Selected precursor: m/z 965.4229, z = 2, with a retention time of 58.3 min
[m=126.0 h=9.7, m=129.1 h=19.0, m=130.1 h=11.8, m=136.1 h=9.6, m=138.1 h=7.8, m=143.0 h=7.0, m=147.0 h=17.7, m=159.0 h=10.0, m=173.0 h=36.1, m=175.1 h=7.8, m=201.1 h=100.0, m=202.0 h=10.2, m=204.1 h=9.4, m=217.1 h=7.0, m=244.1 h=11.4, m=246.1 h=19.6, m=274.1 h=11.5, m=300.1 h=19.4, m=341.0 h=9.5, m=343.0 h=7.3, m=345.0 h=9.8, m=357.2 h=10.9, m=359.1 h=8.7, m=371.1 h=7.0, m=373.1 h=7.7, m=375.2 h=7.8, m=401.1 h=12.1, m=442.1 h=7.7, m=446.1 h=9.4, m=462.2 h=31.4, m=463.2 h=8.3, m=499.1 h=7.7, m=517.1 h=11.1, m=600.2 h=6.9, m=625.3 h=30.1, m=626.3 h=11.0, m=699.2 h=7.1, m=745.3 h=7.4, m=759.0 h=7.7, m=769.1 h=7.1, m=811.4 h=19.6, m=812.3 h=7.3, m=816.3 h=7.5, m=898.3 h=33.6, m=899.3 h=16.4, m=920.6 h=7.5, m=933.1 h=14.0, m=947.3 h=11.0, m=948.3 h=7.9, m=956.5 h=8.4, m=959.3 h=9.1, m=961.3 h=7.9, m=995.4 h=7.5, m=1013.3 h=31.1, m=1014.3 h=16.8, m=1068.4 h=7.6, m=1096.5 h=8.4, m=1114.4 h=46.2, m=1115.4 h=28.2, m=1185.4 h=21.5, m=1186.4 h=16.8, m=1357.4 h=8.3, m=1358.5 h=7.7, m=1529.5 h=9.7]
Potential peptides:
#1 AEVTGDD(cam)ATDSWYSEVK: 70%
#2 AEVTGD(cam)DATDSWYSEVK: 20%
The doubt is over which residue is modified.
Fragment matches (top candidate): 129.1 y1-H2O; 136.1 immonium Y; 147.0 y1; 159.0 immonium W; 173.0 a2; 201.1 b2; 246.1 y2; 300.1 b3; 357.2 y3-H2O; 373.1 a4; 375.2 y3; 401.1 b4; 462.2 y4; 463.2 y4 M+1; 625.3 y5; 626.3 y5 M+1; 745.3 b7; 811.4 y6; 812.3 y6 M+1; 816.3 b8; 898.3 y7; 956.5 p-H2O(2+); 995.4 y8-H2O; 1013.3 y8; 1096.5 y9-H2O; 1114.4 y9; 1115.4 y9 M+1; 1185.4 y10; 1186.4 y10 M+1; 1357.4 y11; 1358.5 y11 M+1; 1529.5 y13

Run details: Sample organism: Exaiptasia diaphana. The sample: material: host tissue fraction (symbionts removed). Proteolysis: trypsin. Precursors were fragmented using HCD; instrument: Orbitrap Fusion Lumos. MS2 resolution: low (0.5 m/z tolerance).